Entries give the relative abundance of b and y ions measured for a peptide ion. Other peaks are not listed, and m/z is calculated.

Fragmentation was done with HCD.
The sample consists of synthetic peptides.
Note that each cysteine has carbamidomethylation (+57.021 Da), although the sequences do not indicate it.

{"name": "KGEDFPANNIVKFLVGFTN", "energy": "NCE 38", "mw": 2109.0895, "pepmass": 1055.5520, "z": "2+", "mzs": [133.061, 186.124, 234.108, 315.166, 381.177, 430.193, 487.222, 537.267, 543.764, 577.262, 657.346, 674.314, 730.880, 745.352, 859.394, 973.437, 1086.521, 1185.590], "intensities": [57, 44, 92, 86, 9, 98, 35, 9, 13, 100, 14, 9, 19, 30, 37, 86, 72, 67], "assignment": ["y1", "b2", "y2", "b3", "y3", "b4", "b9++", "y5", "b10++", "b5", "b12++", "b6", "b13++", "b7", "b8", "b9", "b10", "b11"]}

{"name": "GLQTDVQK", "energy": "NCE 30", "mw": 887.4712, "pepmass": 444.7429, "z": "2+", "mzs": [147.113, 171.113, 275.171, 299.171, 359.690, 374.240, 489.267, 590.314, 718.373], "intensities": [72, 62, 28, 13, 11, 23, 27, 100, 86], "assignment": ["y1", "b2", "y2", "b3", "y6++", "y3", "y4", "y5", "y6"]}

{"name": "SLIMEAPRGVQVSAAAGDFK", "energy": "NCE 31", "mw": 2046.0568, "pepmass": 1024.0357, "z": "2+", "mzs": [147.113, 201.123, 294.181, 314.207, 409.208, 466.230, 537.267, 608.304, 701.875, 737.394, 766.373, 801.915, 923.978, 1281.698, 1368.730, 1402.744, 1510.805, 1581.842, 1602.823, 1753.890], "intensities": [45, 23, 91, 28, 19, 40, 38, 44, 21, 16, 20, 19, 30, 32, 21, 19, 35, 36, 18, 100], "assignment": ["y1", "b2", "y2", "b3", "y3", "y4", "y5", "y6", "y14++", "y15++", "y8", "y16++", "y18++", "b12", "b13", "y14", "b15", "b16", "y16", "b18"]}

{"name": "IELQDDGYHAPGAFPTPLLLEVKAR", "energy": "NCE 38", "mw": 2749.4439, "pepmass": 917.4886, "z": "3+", "mzs": [175.119, 243.134, 246.156, 356.218, 374.251, 473.319, 519.837, 602.362, 715.446, 806.376, 828.530, 934.415, 941.614, 1038.667, 1071.474, 1139.715, 1142.511, 1236.767, 1367.623, 1608.947], "intensities": [29, 88, 11, 14, 11, 33, 7, 32, 50, 4, 51, 4, 20, 100, 18, 14, 17, 52, 7, 21], "assignment": ["y1", "b2", "y2", "b3", "y3", "y4", "y9++", "y5", "y6", "b15++", "y7", "b8", "y8", "y9", "b9", "y10", "b10", "y11", "b13", "y15"]}

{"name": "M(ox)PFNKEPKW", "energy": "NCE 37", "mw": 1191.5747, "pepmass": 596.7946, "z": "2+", "mzs": [205.097, 245.095, 333.192, 392.164, 430.245, 523.277, 559.287, 687.382, 763.344, 801.425, 948.494, 1045.547], "intensities": [56, 20, 54, 23, 100, 25, 14, 11, 29, 23, 46, 14], "assignment": ["y1", "b2", "y2", "b3", "y3", "y8++", "y4", "y5", "b6", "y6", "y7", "y8"]}